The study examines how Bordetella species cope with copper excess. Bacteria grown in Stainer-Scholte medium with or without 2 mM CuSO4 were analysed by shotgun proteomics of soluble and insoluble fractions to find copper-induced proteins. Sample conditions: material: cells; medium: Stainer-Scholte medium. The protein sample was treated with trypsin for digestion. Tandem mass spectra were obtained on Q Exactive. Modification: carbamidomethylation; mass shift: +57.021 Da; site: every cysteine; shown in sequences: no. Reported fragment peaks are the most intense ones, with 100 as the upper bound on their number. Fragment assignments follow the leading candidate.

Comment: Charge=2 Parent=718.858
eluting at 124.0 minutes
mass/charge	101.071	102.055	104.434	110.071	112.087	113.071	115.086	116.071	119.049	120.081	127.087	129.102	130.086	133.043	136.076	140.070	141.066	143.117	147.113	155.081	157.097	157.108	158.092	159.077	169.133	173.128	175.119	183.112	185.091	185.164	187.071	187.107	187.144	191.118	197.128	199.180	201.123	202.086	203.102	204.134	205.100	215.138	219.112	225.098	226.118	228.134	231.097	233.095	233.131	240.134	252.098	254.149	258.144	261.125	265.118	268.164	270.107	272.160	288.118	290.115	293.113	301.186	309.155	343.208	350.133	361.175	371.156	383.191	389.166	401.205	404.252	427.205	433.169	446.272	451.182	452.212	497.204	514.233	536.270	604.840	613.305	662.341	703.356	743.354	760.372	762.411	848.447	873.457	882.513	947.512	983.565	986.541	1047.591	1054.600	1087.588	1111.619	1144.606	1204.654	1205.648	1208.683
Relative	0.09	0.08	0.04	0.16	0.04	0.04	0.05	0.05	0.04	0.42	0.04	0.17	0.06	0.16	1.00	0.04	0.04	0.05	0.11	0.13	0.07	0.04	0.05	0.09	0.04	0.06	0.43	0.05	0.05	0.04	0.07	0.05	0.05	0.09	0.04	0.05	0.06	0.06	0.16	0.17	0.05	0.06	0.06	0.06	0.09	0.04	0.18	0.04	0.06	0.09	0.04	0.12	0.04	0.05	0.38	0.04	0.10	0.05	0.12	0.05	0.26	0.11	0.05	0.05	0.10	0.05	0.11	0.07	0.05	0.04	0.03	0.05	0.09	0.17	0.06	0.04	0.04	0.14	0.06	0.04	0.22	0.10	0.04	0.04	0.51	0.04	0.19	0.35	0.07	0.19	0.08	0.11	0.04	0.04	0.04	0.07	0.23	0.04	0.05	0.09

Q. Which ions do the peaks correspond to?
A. 102.06 -> imm(E) | 110.07 -> imm(H) | 112.09 -> imm(R-NH3) | 120.08 -> imm(F) | 136.08 -> imm(Y) | 141.07 -> int(GT-H2O) | 157.11 -> y1-H2O | 158.09 -> y1-NH3 | 159.08 -> int(GT) | 175.12 -> y1 | 187.07 -> int(EG) | 187.11 -> int(VS) | 187.14 -> int(TL-CO) | 197.13 -> int(TL-H2O) | 215.14 -> int(TL) | 225.10 -> int(SH) | 254.15 -> int(GTL-H2O) | 265.12 -> a2 | 270.11 -> int(EGT-H2O) | 272.16 -> int(GTL) | 288.12 -> int(EGT) | 293.11 -> b2 | 350.13 -> b3 | 401.21 -> int(EGTL) | 427.21 -> y3 | 433.17 -> b4-H2O | 451.18 -> b4 | 514.23 -> y4 | 613.31 -> y5 | 743.35 -> y6-NH3 | 760.37 -> y6 | 873.46 -> y7 | 986.54 -> y8 | 1087.59 -> y9 | 1144.61 -> y10

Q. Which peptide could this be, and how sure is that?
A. {"YEGTLIFVSHDR": "90%"}

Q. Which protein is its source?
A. ABC transporter, ATP-binding protein YbiT (L490_2851, A0ABR4RD17), residues 486 to 497.